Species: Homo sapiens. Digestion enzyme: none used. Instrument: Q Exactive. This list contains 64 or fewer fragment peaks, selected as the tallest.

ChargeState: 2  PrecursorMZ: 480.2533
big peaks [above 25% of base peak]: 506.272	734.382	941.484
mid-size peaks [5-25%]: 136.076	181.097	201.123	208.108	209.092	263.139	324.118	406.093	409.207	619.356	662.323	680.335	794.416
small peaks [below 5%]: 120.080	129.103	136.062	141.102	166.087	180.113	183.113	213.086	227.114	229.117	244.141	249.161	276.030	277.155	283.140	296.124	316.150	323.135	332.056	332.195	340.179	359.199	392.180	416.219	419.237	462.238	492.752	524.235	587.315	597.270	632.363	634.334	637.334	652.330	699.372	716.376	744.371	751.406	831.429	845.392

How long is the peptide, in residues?
The peptide is 8 residues long.

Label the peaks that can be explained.
m/z 506.272: y4
m/z 734.382: y6
m/z 794.416: b7
m/z 209.092: b2-NH3
m/z 619.356: y5
m/z 263.139: y2
m/z 201.123: internal-IS
m/z 680.335: b6-NH3
m/z 208.108: b2-H2O
m/z 324.118: b3-NH3
m/z 831.429: y7
m/z 419.237: y3
m/z 120.080: imm F
m/z 244.141: internal-SR
m/z 340.179: b6-H2O++
m/z 716.376: y6-H2O
m/z 323.135: b3-H2O
m/z 416.219: y7++
m/z 316.150: internal-DIS
m/z 229.117: internal-DI
m/z 213.086: internal-PD
m/z 183.113: internal-IS-H2O
m/z 524.235: b5-NH3
m/z 166.087: y1

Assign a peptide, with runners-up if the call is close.
QPDISRPF
Conf.: confident

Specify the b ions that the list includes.
b7.

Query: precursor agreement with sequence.
The deviation from the calculated m/z of 480.2509 is +5.0 ppm.

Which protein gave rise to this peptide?
Integrator complex subunit 6 (INTS6, Q9UL03), residues 249 to 256.